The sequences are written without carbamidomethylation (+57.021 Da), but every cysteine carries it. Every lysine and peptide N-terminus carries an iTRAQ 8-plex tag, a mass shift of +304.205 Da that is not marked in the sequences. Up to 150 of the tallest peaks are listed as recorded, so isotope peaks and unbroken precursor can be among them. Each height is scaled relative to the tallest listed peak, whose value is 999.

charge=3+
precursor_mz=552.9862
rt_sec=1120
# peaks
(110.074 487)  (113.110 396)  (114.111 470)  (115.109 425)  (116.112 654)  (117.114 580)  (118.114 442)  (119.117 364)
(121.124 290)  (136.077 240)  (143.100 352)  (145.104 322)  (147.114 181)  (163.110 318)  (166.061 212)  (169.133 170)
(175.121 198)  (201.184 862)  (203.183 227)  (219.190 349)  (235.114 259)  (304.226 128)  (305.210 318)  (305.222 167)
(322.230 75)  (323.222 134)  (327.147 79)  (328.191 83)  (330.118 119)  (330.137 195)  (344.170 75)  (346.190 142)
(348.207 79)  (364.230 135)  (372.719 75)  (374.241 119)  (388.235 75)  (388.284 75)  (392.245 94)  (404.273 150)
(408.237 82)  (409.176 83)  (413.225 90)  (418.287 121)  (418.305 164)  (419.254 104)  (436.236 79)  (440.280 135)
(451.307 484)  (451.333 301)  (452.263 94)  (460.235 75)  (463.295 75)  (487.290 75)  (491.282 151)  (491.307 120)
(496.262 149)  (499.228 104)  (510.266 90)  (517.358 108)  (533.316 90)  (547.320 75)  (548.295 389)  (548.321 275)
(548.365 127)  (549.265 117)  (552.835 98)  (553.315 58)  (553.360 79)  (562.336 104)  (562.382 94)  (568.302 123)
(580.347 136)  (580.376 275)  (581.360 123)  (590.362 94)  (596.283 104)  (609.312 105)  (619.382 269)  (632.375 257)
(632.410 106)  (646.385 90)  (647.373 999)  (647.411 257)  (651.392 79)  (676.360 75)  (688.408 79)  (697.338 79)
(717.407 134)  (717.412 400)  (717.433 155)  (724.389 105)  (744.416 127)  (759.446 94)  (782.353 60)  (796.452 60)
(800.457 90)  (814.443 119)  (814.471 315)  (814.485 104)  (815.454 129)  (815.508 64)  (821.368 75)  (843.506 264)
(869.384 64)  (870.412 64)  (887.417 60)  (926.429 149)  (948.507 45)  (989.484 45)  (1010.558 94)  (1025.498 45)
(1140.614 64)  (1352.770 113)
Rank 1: WGVPVPHEK [0.95]
Chemical formula: C64[13C]14H121N19[15N]2O18; Calculated monoisotopic mass: 1655.9609 Da; Share of listed intensity explained: 39%; Backbone bonds with an ion: 8 of 8; Measured neutral mass: 1655.937 Da; Order not fixed by the main ion series: none
Peaks accounted for: {"110.074": "imm H", "113.110": "reporter", "114.111": "reporter", "115.109": "reporter", "116.112": "reporter", "117.114": "reporter", "118.114": "reporter", "119.117": "reporter", "305.210": "whole tag", "451.307": "y1", "463.295": "a1", "491.282": "b1", "547.320": "parent-NH3+++", "548.321": "b2", "562.336": "y2-H2O", "580.347": "y2", "619.382": "a3", "647.373": "b3", "717.412": "y3", "744.416": "b4", "796.452": "y4-H2O", "814.471": "y4", "815.508": "a5", "843.506": "b5"}

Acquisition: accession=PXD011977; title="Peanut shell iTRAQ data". The sample is from Arachis hypogaea. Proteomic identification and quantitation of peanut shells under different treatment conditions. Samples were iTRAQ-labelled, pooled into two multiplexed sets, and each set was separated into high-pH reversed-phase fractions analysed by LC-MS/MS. The sample: run type: fraction series; material: shell; extract: high-pH reversed-phase peptide fraction; itraq channels: mixed treatment conditions. Protease used: trypsin. Run on TripleTOF 5600.